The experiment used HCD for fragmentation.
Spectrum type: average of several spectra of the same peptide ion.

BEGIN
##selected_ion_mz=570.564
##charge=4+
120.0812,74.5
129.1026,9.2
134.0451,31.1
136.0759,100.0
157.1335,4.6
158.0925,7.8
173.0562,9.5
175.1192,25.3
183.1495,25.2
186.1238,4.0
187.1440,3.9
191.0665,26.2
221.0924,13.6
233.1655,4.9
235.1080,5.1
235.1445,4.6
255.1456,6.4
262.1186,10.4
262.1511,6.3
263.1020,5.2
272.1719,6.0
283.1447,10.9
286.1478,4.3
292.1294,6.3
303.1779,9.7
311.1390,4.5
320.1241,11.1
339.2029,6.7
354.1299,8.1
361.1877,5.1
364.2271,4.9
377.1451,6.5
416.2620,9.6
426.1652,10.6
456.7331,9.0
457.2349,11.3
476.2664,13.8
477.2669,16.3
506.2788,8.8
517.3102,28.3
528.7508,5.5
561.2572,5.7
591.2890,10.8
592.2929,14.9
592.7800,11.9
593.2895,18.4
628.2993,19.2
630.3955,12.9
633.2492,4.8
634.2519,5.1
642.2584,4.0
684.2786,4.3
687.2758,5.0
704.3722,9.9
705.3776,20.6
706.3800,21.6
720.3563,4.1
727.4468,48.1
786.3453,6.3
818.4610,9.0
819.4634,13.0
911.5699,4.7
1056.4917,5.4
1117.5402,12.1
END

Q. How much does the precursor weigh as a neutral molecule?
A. It comes to 2278.227 Da, via (m/z − 1.00728) × 4.

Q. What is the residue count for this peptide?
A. It contains 21 residues.

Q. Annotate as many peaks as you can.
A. y1 +R 175.1192; y3 +AG 303.1779; y4 +L 416.2620; y5 +T 517.3102; y6 +L 630.3955; y7 +P 727.4468; y7²⁺ 364.2271; y9 +AL 911.5699; b2 +KG 186.1238; b9 1056.4917; b9²⁺ 528.7508; b10²⁺ +Q 592.7800; b11²⁺ +A 628.2993; b13²⁺ +LA 720.3563; y1-NH3 158.0925; y3-NH3 286.1478; internal PIQ 339.2029; Imm-F 120.0812

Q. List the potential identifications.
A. KGFHN[+0.9840]C[+57.0215]TPIQALALPLTLAGR - 99%

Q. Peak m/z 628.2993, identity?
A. Peak m/z 628.2993 -> b11²⁺: the first 11 residues (KGFHNCTPIQA), charge 2+.

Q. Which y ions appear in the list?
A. y1, y3, y4, y5, y6, y7 and y9.

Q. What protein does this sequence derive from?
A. ATP-dependent RNA helicase RhlB (rhlB, P0A8J8), residues 27 to 47.

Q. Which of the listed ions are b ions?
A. b2, b9, b10, b11 and b13.